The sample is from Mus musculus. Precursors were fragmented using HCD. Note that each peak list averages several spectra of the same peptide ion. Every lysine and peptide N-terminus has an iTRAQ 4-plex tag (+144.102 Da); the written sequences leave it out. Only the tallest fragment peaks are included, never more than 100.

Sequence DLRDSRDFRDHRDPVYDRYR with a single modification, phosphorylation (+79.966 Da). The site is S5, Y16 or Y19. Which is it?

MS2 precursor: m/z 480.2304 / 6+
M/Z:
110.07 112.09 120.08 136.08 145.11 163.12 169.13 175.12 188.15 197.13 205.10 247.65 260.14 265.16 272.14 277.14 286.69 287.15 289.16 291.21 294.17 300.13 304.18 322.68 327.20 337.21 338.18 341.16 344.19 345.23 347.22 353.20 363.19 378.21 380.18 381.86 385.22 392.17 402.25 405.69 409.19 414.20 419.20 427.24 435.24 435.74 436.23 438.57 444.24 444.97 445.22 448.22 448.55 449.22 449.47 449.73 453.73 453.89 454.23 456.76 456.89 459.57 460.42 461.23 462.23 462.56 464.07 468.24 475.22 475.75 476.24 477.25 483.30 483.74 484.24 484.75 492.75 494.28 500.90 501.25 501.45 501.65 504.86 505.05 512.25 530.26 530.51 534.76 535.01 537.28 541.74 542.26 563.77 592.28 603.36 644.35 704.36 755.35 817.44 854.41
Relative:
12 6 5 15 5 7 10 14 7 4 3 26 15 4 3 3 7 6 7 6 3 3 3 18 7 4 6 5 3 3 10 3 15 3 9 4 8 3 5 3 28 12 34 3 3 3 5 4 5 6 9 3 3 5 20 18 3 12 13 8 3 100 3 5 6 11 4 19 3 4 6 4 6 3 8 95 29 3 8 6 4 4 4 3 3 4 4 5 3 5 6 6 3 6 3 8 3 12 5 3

Fits S5, not Y16: y10^3 at 459.57, y7^2 at 484.75 and b10^3 at 500.90. Checked against y3^2 at 247.65, y10^3 at 459.57 and y7^2 at 484.75: S5 fits, no fit for Y19. Modification site S5, peptide DLRDS[+79.9663]RDFRDHRDPVYDRYR.

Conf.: confident
Ion assignments:
110.07 imm. H
112.09 imm. R-NH3
120.08 imm. F
136.08 imm. Y
145.11 tag ion
169.13 int PV-CO
175.12 y1
197.13 int PV
247.65 y3^2
260.14 b1
265.16 b3^2
272.14 int RD
294.17 int HR
304.18 int FR
322.68 b4^2
338.18 y2
345.23 a2
385.22 int LRD
409.19 int RDH
419.20 int RDF
435.24 b6-H3PO4^2
459.57 y10^3
475.22 b6-H2O^2
475.75 y7-H2O^2
476.24 y7-NH3^2
484.75 y7^2
492.75 b7-H3PO4^2
494.28 y3
500.90 b10^3
541.74 b7^2
592.28 y4-NH3
644.35 b4
755.35 y5-NH3
854.41 y6-NH3